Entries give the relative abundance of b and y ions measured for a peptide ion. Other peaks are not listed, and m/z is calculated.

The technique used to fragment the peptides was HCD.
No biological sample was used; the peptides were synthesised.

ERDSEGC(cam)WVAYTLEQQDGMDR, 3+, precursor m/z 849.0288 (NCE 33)
MZ=978.395|INT=999 [y8];
MZ=478.208|INT=979 [y4];
MZ=1091.479|INT=801 [y9];
MZ=1020.384|INT=794 [b8];
MZ=834.305|INT=754 [b7];
MZ=1192.526|INT=686 [y10];
MZ=1190.490|INT=657 [b10];
MZ=849.352|INT=593 [y7];
MZ=1355.590|INT=507 [y11];
MZ=1426.627|INT=507 [y12];
MZ=1119.452|INT=506 [b9];
MZ=593.235|INT=446 [y5];
MZ=721.293|INT=419 [y6];
MZ=175.119|INT=391 [y1];
MZ=510.696|INT=212 [b8²⁺];
MZ=560.230|INT=173 [b9²⁺];
MZ=290.146|INT=173 [y2];
MZ=1353.553|INT=151 [b11];
MZ=617.253|INT=141 [b5];
MZ=595.748|INT=141 [b10²⁺];
MZ=546.243|INT=94 [y9²⁺];
MZ=674.274|INT=89 [b6];
MZ=1454.600|INT=78 [b12];
MZ=727.804|INT=74 [b12²⁺];
MZ=421.186|INT=67 [y3];
MZ=286.151|INT=67 [b2];
MZ=1696.727|INT=60 [b14];
MZ=417.656|INT=59 [b7²⁺];
MZ=1525.695|INT=56 [y13];
MZ=401.178|INT=55 [b3];
MZ=488.210|INT=32 [b4];
MZ=1567.685|INT=32 [b13];
MZ=425.180|INT=23 [y7²⁺];
MZ=848.867|INT=19 [b14²⁺]

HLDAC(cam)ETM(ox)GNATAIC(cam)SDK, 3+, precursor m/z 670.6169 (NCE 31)
MZ=251.150|INT=999 [b2];
MZ=349.172|INT=536 [y3];
MZ=147.113|INT=485 [y1];
MZ=437.214|INT=410 [b4];
MZ=366.177|INT=381 [b3];
MZ=262.140|INT=336 [y2];
MZ=1031.392|INT=326 [b9];
MZ=516.200|INT=274 [b9²⁺];
MZ=1036.473|INT=220 [y10];
MZ=693.324|INT=139 [y6];
MZ=707.303|INT=50 [y13²⁺];
MZ=932.369|INT=35 [b17²⁺];
MZ=175.090|INT=20 [y3²⁺];
MZ=694.782|INT=9 [b13²⁺]

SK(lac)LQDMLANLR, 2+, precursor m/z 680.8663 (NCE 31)
MZ=1073.577|INT=999 [y9];
MZ=288.155|INT=861 [b2];
MZ=960.493|INT=730 [y8];
MZ=401.239|INT=356 [b3];
MZ=832.435|INT=352 [y7];
MZ=175.119|INT=348 [y1];
MZ=959.487|INT=253 [b8];
MZ=473.283|INT=243 [y4];
MZ=402.246|INT=242 [y3];
MZ=586.367|INT=185 [y5];
MZ=717.408|INT=157 [y6];
MZ=480.247|INT=88 [b8²⁺];
MZ=888.450|INT=83 [b7];
MZ=359.207|INT=52 [y6²⁺];
MZ=537.292|INT=30 [y9²⁺];
MZ=288.203|INT=12 [y2]

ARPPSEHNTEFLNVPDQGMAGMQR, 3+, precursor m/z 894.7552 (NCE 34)
MZ=1090.477|INT=999 [y10];
MZ=560.263|INT=450 [b10²⁺];
MZ=633.797|INT=386 [b11²⁺];
MZ=747.360|INT=325 [b13²⁺];
MZ=878.397|INT=242 [y8];
MZ=690.339|INT=169 [b12²⁺];
MZ=1303.588|INT=130 [y12];
MZ=445.217|INT=125 [b8²⁺];
MZ=796.894|INT=114 [b14²⁺];
MZ=495.741|INT=113 [b9²⁺];
MZ=750.339|INT=110 [y7];
MZ=545.742|INT=95 [y10²⁺];
MZ=775.385|INT=87 [b7];
MZ=993.424|INT=86 [y9];
MZ=228.146|INT=84 [b2];
MZ=1119.518|INT=78 [b10];
MZ=1266.586|INT=72 [b11];
MZ=562.277|INT=72 [y5];
MZ=1189.545|INT=71 [y11];
MZ=175.119|INT=67 [y1];
MZ=1493.713|INT=63 [b13];
MZ=638.326|INT=56 [b6];
MZ=1416.672|INT=50 [y13];
MZ=491.239|INT=48 [y4];
MZ=1592.782|INT=46 [b14];
MZ=889.427|INT=41 [b8];
MZ=388.196|INT=35 [b7²⁺];
MZ=1190.544|INT=32 [b22²⁺];
MZ=693.317|INT=31 [y6];
MZ=1379.670|INT=27 [b12];
MZ=990.475|INT=24 [b9];
MZ=1563.741|INT=17 [y14];
MZ=595.276|INT=13 [y11²⁺];
MZ=1793.831|INT=12 [y16]

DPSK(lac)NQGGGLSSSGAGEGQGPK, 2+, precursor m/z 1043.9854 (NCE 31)
MZ=1345.634|INT=999 [y16];
MZ=1061.486|INT=956 [y12];
MZ=1026.485|INT=762 [b10];
MZ=974.454|INT=678 [y11];
MZ=486.267|INT=594 [y5];
MZ=301.187|INT=558 [y3];
MZ=742.337|INT=536 [b6];
MZ=800.390|INT=486 [y9];
MZ=1288.613|INT=477 [y15];
MZ=500.235|INT=448 [b4];
MZ=1587.736|INT=427 [y18];
MZ=614.278|INT=382 [b5];
MZ=672.331|INT=365 [y7];
MZ=1231.591|INT=363 [y14];
MZ=887.422|INT=321 [y10];
MZ=1473.693|INT=278 [y17];
MZ=615.310|INT=267 [y6];
MZ=799.358|INT=251 [b7];
MZ=244.166|INT=248 [y2];
MZ=1174.570|INT=243 [y13];
MZ=213.087|INT=189 [b2];
MZ=673.321|INT=145 [y16²⁺];
MZ=913.401|INT=123 [b9];
MZ=986.472|INT=121 [y21²⁺];
MZ=300.119|INT=108 [b3];
MZ=794.372|INT=99 [y18²⁺];
MZ=856.380|INT=96 [b8];
MZ=429.246|INT=93 [y4];
MZ=922.406|INT=60 [b20²⁺];
MZ=1472.661|INT=56 [b16];
MZ=1874.884|INT=53 [y20];
MZ=147.113|INT=41 [y1];
MZ=737.350|INT=41 [y17²⁺];
MZ=894.430|INT=33 [y19²⁺];
MZ=1843.805|INT=32 [b20];
MZ=1200.549|INT=31 [b12];
MZ=1113.517|INT=30 [b11];
MZ=708.323|INT=27 [b15²⁺];
MZ=1287.581|INT=19 [b13];
MZ=1658.725|INT=16 [b18];
MZ=600.778|INT=15 [b12²⁺];
MZ=644.294|INT=12 [b13²⁺];
MZ=616.299|INT=11 [y14²⁺];
MZ=1787.852|INT=11 [y19];
MZ=937.946|INT=10 [y20²⁺];
MZ=557.262|INT=9 [b11²⁺];
MZ=531.247|INT=8 [y12²⁺];
MZ=1601.704|INT=8 [b17]

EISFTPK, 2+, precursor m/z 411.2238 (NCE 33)
MZ=244.166|INT=999 [y2];
MZ=147.113|INT=258 [y1];
MZ=345.213|INT=204 [y3];
MZ=492.282|INT=135 [y4];
MZ=330.166|INT=52 [b3];
MZ=692.398|INT=41 [y6];
MZ=477.234|INT=23 [b4];
MZ=346.703|INT=15 [y6²⁺];
MZ=243.134|INT=10 [b2]